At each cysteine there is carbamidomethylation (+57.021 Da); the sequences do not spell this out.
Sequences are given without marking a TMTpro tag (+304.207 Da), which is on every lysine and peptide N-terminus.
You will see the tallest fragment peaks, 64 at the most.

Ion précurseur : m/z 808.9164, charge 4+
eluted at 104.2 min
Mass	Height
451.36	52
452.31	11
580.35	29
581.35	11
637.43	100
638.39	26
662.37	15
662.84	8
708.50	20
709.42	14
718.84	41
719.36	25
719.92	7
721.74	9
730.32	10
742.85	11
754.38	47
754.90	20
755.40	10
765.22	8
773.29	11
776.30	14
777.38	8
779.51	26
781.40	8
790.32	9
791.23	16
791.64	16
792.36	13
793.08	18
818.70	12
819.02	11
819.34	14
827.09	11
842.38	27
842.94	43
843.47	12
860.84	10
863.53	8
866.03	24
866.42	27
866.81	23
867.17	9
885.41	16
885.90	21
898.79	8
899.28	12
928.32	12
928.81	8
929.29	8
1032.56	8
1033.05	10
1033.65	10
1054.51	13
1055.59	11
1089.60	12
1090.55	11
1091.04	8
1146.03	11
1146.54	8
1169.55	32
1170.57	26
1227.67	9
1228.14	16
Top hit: DDVSSFVDPGLALQDAQDLYAAGEK, probability 99%
PTMs: only the fixed ones; Elemental formula: C130[13C]14H224N30[15N]4O49; Calculated mass: 3231.6432 Da; Error: -2.1 ppm; Share of listed intensity explained: 43%; Bonds covered: 11 of 24; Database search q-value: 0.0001; Source protein: Annexin A8 (ANXA8, P13928); Location: 168-192; Taxon: Homo sapiens; Neutral mass: 3231.636 Da; Residues whose order the peaks leave open: D1-V7, P9-L11, L13-D18
Fragment ions: 451.36 (y1), 452.31 (y1 13C), 580.35 (y2), 581.35 (y2 13C), 637.43 (y3), 638.39 (y3 13C), 708.50 (y4), 718.84 (b11^2+), 754.38 (b12^2+), 779.51 (y5), 863.53 (y13^2+), 899.28 (y14^2+), 1033.05 (y17^2+), 1054.51 (b7), 1055.59 (y7), 1089.60 (b18^2+), 1146.03 (b19^2+), 1169.55 (b8), 1227.67 (b20^2+)

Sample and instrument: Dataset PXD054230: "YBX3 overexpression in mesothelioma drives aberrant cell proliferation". Sample from Homo sapiens. Conditions of this sample: material: cultured cells; mixed conditions: mesothelioma patient-derived cell lines 7T, 8T, 13T and healthy primary control cells. enzyme=trypsin. Which instrument and fragmentation? Orbitrap Fusion Lumos and CID. Low-resolution MS/MS; allow 0.5 m/z on fragment masses.